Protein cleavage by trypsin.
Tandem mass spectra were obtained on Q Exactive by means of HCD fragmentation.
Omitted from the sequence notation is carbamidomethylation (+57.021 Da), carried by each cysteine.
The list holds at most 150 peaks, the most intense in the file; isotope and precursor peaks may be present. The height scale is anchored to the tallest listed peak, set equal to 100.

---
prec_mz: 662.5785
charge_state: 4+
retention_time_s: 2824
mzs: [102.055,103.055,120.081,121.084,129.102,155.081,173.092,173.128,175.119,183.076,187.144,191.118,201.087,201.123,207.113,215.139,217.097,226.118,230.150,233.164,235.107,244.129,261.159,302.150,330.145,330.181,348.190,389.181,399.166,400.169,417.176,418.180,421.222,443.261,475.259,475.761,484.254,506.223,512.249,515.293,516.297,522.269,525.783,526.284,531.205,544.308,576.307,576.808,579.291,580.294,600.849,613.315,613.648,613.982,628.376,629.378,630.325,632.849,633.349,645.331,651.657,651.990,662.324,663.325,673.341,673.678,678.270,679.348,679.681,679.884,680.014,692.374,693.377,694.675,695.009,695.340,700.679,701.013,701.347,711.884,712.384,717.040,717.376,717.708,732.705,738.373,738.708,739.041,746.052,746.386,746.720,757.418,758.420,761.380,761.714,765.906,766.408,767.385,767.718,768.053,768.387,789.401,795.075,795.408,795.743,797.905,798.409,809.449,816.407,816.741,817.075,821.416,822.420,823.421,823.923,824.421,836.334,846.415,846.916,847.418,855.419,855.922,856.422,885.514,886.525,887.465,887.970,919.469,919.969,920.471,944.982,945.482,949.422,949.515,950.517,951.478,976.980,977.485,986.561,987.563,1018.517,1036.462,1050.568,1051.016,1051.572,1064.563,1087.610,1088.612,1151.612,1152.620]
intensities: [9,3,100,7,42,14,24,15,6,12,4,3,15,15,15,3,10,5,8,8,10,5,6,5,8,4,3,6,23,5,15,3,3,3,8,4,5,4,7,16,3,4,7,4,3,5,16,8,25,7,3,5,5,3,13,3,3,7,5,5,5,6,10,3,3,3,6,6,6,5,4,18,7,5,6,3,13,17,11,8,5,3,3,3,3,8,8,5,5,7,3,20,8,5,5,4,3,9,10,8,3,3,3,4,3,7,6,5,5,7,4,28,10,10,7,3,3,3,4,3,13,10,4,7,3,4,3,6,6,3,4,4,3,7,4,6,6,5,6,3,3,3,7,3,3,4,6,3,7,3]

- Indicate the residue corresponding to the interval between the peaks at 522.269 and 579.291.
  The gap is 57.022, which matches glycine (G), residue mass 57.021.

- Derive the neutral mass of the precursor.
  2646.285 Da, i.e. (m/z − 1.00728) × 4.

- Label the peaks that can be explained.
  102.055: a1
120.081: imm. F
121.084: imm. F iso1
173.092: a2
173.128: int. SL-CO
175.119: y1
183.076: b2-H2O
187.144: int. TI-CO
201.087: b2
201.123: int. SL
207.113: int. FS-CO
215.139: int. TI
217.097: int. FS-H2O
230.150: int. TK
233.164: int. LF-CO
235.107: int. FS
244.129: int. DK
261.159: int. LF
330.145: b3-H2O
330.181: int. FSL-H2O
348.190: int. FSL
417.176: b4-H2O
418.180: b4-H2O iso1
421.222: y3
443.261: y8-CH4SO²⁺
475.259: y8²⁺
475.761: y8²⁺ iso1
506.223: int. FDKD
515.293: y5-CH4SO
516.297: y5-CH4SO iso1
522.269: y4
525.783: y9²⁺
526.284: y9²⁺ iso1
544.308: y10-CH4SO²⁺
576.307: y10²⁺
576.808: y10²⁺ iso1
579.291: y5
580.294: y5 iso1
600.849: y11-CH4SO²⁺
613.315: y17³⁺
613.648: y17³⁺ iso1
613.982: y17³⁺ iso2
628.376: y6-CH4SO
629.378: y6-CH4SO iso1
632.849: y11²⁺
633.349: y11²⁺ iso1
651.657: y18³⁺
651.990: y18³⁺ iso1
679.884: y13-CH4SO²⁺
692.374: y6
693.377: y6 iso1
700.679: y19³⁺
701.013: y19³⁺ iso1
701.347: y19³⁺ iso2
711.884: y13²⁺
712.384: y13²⁺ iso1
738.373: y20³⁺
738.708: y20³⁺ iso1
739.041: y20³⁺ iso2
757.418: y7-CH4SO
758.420: y7-CH4SO iso1
765.906: y15-CH4SO²⁺
766.408: y15-CH4SO²⁺ iso1
767.385: y21³⁺
767.718: y21³⁺ iso1
768.053: y21³⁺ iso2
768.387: y21³⁺ iso3
789.401: y15-NH3²⁺
797.905: y15²⁺
798.409: y15²⁺ iso1
816.407: y22³⁺
816.741: y22³⁺ iso1
817.075: y22³⁺ iso2
821.416: y7
822.420: y7 iso1
823.421: y16-CH4SO²⁺
823.923: y16-CH4SO²⁺ iso1
824.421: y16-CH4SO²⁺ iso2
846.415: y16-H2O²⁺
846.916: y16-H2O²⁺ iso1
847.418: y16-H2O²⁺ iso2
855.419: y16²⁺
855.922: y16²⁺ iso1
856.422: y16²⁺ iso2
885.514: y8-CH4SO
886.525: y8-CH4SO iso1
887.465: y17-CH4SO²⁺
887.970: y17-CH4SO²⁺ iso1
919.469: y17²⁺
919.969: y17²⁺ iso1
920.471: y17²⁺ iso2
944.982: y18-CH4SO²⁺
945.482: y18-CH4SO²⁺ iso1
949.515: y8
950.517: y8 iso1
976.980: y18²⁺
977.485: y18²⁺ iso1
986.561: y9-CH4SO
987.563: y9-CH4SO iso1
1036.462: b9-NH3
1050.568: y9
1051.572: y9 iso1
1087.610: y10-CH4SO
1088.612: y10-CH4SO iso1
1151.612: y10
1152.620: y10 iso1

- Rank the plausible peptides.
  EAFSLFDKDGDGTITTKELGTVM(+15.99)R
Match confidence: 99%
Runners-up: n/a

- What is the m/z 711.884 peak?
  Identity of m/z 711.884: y13²⁺ - the last 13 residues (GTITTKELGTVMR), charge 2+.